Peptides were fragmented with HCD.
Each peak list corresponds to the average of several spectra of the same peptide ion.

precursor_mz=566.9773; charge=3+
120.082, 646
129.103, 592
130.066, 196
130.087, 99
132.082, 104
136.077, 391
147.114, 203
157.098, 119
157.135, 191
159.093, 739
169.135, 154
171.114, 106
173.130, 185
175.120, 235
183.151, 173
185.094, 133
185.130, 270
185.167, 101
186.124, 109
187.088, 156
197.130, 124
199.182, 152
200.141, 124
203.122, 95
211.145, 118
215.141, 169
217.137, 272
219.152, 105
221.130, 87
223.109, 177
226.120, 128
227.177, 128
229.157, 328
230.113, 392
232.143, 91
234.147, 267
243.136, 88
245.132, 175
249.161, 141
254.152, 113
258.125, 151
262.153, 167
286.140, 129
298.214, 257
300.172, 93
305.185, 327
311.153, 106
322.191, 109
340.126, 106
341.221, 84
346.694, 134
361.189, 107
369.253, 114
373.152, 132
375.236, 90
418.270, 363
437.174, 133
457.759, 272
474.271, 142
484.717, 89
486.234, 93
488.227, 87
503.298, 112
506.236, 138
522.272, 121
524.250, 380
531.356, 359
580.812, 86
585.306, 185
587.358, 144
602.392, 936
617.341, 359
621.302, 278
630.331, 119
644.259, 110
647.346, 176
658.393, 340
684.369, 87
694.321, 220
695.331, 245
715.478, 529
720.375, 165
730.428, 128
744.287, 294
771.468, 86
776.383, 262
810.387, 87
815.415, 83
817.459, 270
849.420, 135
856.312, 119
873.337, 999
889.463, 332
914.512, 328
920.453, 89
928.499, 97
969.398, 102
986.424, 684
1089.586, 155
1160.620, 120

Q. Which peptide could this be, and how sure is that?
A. VGEWLVTPSINQISR [99%]

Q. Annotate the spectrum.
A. 129.103 (a2) | 157.098 (b2) | 159.093 (imm(W)) | 175.120 (y1) | 262.153 (y2) | 286.140 (b3) | 300.172 (y5-H2O++) | 375.236 (y3) | 457.759 (y8++) | 503.298 (y4) | 585.306 (b5) | 617.341 (y5) | 684.369 (b6) | 730.428 (y6) | 817.459 (y7) | 914.512 (y8)

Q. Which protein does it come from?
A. Transcriptional activator CadC (cadC, P23890), residues 8 to 22.

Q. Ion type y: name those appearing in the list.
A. y1, y2, y3, y4, y5, y6, y7 and y8.